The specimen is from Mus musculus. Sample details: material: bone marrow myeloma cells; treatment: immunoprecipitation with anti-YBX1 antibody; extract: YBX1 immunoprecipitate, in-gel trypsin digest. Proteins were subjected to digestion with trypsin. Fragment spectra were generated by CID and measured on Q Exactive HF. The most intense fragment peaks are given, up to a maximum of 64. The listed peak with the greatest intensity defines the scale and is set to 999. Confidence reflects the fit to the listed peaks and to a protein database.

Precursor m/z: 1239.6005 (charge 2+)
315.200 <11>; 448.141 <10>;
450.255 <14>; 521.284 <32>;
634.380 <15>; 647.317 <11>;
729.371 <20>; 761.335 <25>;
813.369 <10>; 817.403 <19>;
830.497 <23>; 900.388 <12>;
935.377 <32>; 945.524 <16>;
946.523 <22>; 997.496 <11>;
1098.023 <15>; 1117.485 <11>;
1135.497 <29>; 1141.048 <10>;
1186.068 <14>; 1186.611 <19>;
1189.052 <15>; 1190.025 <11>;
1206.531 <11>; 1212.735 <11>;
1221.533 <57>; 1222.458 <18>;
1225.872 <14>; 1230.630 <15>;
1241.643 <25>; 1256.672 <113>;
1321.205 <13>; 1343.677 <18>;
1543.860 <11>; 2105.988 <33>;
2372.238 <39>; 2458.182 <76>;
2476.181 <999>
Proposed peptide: ATISDSADC(+71.04)SLSPDVDPVLAFQR
Conf.: 40%
Peaks accounted for:
315.200 <11> ?; 448.141 <10> ?;
450.255 <14> y(3); 521.284 <32> y(4);
634.380 <15> ?; 647.317 <11> ?;
729.371 <20> ?; 761.335 <25> b(8);
813.369 <10> ?; 817.403 <19> ?;
830.497 <23> y(7); 900.388 <12> ?;
935.377 <32> b(9); 945.524 <16> y(8);
946.523 <22> ?; 997.496 <11> ?;
1098.023 <15> ?; 1117.485 <11> b(11)-H2O;
1135.497 <29> b(11); 1141.048 <10> ?;
1186.068 <14> ?; 1186.611 <19> ?;
1189.052 <15> ?; 1190.025 <11> ?;
1206.531 <11> ?; 1212.735 <11> ?;
1221.533 <57> ?; 1222.458 <18> ?;
1225.872 <14> ?; 1230.630 <15> ?;
1241.643 <25> ?; 1256.672 <113> y(11);
1321.205 <13> ?; 1343.677 <18> y(12);
1543.860 <11> ?; 2105.988 <33> y(19);
2372.238 <39> ?; 2458.182 <76> ?;
2476.181 <999> ?